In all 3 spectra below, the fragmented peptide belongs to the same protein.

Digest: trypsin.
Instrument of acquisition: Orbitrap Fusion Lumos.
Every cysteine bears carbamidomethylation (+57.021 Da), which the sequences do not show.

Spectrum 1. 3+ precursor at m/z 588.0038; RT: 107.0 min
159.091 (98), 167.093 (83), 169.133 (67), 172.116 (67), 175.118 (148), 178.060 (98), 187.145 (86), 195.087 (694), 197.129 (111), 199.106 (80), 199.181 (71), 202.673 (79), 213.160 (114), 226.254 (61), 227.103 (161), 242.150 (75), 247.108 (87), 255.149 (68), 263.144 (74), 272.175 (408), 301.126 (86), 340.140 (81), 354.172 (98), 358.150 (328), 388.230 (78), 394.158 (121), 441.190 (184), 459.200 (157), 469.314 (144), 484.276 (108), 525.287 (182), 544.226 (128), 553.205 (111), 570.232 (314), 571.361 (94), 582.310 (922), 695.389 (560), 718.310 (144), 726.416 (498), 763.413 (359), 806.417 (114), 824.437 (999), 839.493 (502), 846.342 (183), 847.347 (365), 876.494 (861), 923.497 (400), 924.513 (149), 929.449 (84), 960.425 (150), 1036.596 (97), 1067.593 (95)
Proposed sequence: KGGILQELVELGHNVR
Probability correct: 99%
Explained peaks: 175.118: y1 +R, 388.230: y3 +NV, 525.287: y4 +H, 263.144: y4 2+, 582.310: y5 +G, 695.389: y6 +L, 824.437: y7 +E, 923.497: y8 +V, 1036.596: y9 +L, 469.314: b5, 726.416: b7 +QE, 839.493: b8 +L, 1067.593: b10 +VE, 806.417: y7-H2O, 167.093: internal GH-CO, 195.087: internal GH, 213.160: internal LV, 242.150: internal LQ, 484.276: internal ILQE

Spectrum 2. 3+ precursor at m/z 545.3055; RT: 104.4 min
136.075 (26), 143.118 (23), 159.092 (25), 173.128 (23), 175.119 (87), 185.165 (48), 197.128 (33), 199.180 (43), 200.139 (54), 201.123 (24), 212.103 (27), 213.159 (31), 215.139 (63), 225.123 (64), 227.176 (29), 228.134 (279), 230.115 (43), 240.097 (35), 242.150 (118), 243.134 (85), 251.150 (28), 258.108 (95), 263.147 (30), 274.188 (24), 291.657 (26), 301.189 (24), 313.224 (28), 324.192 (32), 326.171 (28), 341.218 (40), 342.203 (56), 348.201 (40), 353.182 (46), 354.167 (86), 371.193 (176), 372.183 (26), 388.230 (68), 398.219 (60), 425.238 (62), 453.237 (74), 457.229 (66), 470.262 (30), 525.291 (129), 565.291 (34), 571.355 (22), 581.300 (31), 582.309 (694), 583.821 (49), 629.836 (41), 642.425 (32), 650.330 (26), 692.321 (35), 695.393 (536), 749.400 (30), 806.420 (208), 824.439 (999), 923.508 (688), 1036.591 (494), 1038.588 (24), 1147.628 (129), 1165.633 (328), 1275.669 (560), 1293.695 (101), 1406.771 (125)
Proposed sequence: GGILQELVELGHNVR
Probability correct: 99%
Explained peaks: 175.119: y1 +R, 274.188: y2 +V, 388.230: y3 +N, 525.291: y4 +H, 263.147: y4 2+, 582.309: y5 +G, 291.657: y5 2+, 695.393: y6 +L, 348.201: y6 2+, 824.439: y7 +E, 923.508: y8 +V, 1036.591: y9 +L, 1165.633: y10 +E, 1293.695: y11 +Q, 1406.771: y12 +L, 228.134: b3 +GGI, 341.218: b4 +L, 565.291: y5-NH3, 806.420: y7-H2O, 1147.628: y10-H2O, 1275.669: y11-H2O, 581.300: b6-NH3, 200.139: a3, 313.224: a4, 185.165: internal LV-CO, 199.180: internal IL-CO, 213.159: internal LV, 215.139: internal EL-CO, 225.123: internal EL-H2O, 227.176: internal IL, 230.115: internal QE-CO, 240.097: internal QE-H2O, 242.150: internal LQ, 243.134: internal EL, 258.108: internal QE, 324.192: internal ELV-H2O, 342.203: internal ELV, 353.182: internal LQE-H2O, 371.193: internal LQE, 470.262: internal QELV

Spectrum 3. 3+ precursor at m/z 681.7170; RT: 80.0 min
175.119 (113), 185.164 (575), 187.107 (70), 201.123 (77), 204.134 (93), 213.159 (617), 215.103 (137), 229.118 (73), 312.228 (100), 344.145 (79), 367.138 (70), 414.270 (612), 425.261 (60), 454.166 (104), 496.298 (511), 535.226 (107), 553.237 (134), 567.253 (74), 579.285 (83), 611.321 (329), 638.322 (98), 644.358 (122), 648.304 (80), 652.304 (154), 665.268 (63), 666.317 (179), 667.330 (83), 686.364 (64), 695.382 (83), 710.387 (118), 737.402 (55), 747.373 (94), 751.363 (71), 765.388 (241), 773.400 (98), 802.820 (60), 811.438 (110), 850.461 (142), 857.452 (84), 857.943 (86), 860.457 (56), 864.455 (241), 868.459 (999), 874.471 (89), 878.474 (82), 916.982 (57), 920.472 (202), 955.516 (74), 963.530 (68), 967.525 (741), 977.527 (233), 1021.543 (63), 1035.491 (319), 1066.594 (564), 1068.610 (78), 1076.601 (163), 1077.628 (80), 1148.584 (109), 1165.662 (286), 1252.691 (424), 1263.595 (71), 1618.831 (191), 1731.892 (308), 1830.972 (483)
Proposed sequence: VLVLGGDHSVVVGTVDAHIR
Probability correct: 99%
Explained peaks: 175.119: y1 +R, 425.261: y3 +HI, 496.298: y4 +A, 611.321: y5 +D, 710.387: y6 +V, 811.438: y7 +T, 868.459: y8 +G, 967.525: y9 +V, 1066.594: y10 +V, 1165.662: y11 +V, 1252.691: y12 +S, 695.382: y13 2+ +H, 1618.831: y16 +GGD, 1731.892: y17 +L, 1830.972: y18 +V, 213.159: b2 +VL, 312.228: b3 +V, 878.474: b9, 977.527: b10 +V, 1076.601: b11 +V, 850.461: y8-H2O, 686.364: y13-H2O 2+, 857.452: y17-H2O 2+, 857.943: y17-NH3 2+, 963.530: y19-H2O 2+, 860.457: b9-H2O, 185.164: a2, 187.107: internal SV, 201.123: internal TV, 215.103: internal VD

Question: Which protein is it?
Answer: Arginase (g.10893, A0A1B6FU74, Cuerna arida).

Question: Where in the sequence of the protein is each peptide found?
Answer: KGGILQELVELGHNVR (58-73), GGILQELVELGHNVR (59-73), VLVLGGDHSVVVGTVDAHIR (123-142).

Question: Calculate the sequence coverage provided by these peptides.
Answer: They account for 36 of the protein's 161 residues (22%).